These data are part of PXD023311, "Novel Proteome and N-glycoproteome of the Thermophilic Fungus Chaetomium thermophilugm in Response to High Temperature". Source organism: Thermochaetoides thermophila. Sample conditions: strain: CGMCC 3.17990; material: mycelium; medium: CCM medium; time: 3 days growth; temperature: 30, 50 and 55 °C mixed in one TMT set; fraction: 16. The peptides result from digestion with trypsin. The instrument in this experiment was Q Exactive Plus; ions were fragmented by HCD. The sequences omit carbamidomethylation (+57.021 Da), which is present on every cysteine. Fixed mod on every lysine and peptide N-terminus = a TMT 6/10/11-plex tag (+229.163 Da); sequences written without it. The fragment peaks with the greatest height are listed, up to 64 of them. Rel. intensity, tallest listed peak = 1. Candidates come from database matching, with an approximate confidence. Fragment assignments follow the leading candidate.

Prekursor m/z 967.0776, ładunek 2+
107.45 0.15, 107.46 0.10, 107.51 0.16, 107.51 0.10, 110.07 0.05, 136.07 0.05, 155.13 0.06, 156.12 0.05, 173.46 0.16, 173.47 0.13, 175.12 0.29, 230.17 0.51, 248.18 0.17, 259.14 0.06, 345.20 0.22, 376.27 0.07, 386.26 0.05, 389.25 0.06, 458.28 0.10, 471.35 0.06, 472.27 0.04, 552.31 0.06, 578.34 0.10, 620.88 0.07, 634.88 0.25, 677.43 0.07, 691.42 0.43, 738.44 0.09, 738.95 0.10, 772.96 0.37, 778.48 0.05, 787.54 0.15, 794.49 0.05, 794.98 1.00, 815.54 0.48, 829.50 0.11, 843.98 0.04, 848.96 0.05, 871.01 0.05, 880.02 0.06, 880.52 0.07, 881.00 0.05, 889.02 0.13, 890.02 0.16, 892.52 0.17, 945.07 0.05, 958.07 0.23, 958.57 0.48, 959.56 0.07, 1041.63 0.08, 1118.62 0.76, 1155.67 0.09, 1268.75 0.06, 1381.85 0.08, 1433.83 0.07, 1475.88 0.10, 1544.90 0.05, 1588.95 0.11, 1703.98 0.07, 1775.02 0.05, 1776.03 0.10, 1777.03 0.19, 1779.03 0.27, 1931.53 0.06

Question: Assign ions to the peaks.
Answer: 175.12 y1, 389.25 y3, 552.31 y4, 778.48 y6, 892.52 y7, 1118.62 y9, 1475.88 y10, 738.44 y10++, 1588.95 y11, 794.98 y11++, 345.20 b1, 458.28 b2, 815.54 b3, 1041.63 b5, 1155.67 b6, 578.34 b6++, 1268.75 b7, 634.88 b7++, 1381.85 b8, 691.42 b8++, 1544.90 b9, 772.96 b9++, 829.50 b10++, 880.02 b11++, 259.14 y2-NH3, 871.01 b11-H2O++, 787.54 a3, 958.07 prec-H2O++, 958.57 prec-NH3++, 471.35 internal LK, 136.07 immonium Y, 230.17 tag ion, 738.95 y10++ isotope, 880.52 b11++ isotope

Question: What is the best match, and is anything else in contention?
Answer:
  DLKPENLLYLTR - very high, 99%

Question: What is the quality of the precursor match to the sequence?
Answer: Computed m/z 967.0798, giving -2.2 ppm error.

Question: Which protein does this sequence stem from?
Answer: calcium/calmodulin-dependent protein kinase (CTHT_0057770, G0SCM6, Chaetomium thermophilum), residues 142 to 153.